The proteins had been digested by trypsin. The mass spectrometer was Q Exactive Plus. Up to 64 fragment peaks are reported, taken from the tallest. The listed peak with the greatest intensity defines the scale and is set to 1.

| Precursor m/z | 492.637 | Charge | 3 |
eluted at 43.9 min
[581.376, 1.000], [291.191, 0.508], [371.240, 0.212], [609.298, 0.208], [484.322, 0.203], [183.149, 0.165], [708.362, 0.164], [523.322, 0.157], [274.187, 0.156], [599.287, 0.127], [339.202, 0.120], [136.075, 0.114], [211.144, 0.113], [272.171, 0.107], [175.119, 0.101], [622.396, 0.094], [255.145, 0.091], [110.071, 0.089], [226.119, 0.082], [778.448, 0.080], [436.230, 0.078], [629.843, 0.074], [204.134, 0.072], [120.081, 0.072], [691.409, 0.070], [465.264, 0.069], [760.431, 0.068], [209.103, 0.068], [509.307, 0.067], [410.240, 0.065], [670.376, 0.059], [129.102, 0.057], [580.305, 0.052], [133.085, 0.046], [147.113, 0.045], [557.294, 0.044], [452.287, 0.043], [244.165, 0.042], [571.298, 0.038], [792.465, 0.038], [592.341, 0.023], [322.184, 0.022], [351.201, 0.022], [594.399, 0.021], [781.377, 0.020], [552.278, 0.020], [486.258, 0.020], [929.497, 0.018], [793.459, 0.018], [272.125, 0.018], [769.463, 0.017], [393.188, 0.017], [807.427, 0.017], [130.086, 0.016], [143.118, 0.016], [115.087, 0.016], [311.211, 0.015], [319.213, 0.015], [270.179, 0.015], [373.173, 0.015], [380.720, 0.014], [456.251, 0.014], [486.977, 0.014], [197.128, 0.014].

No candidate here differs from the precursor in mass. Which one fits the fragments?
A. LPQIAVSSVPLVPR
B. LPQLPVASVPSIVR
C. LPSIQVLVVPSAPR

(A)
Matches (b and y ions) = 11 for A, 5 for B and 3 for C.

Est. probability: 99%
Matched peaks:
mz,ion
581.376,y5+
291.191,y5++
371.240,y3+
484.322,y4+
183.149,a2+
523.322,b5+
339.202,b3+
211.144,b2+
272.171,y2+
175.119,y1+
622.396,b6+
255.145,y2-NH3+
226.119,int PQ
778.448,b8-H2O+
691.409,b7-H2O+
509.307,int PQIAV
410.240,int PQIA
452.287,b4+
594.399,a6+
311.211,a3+
197.128,int VP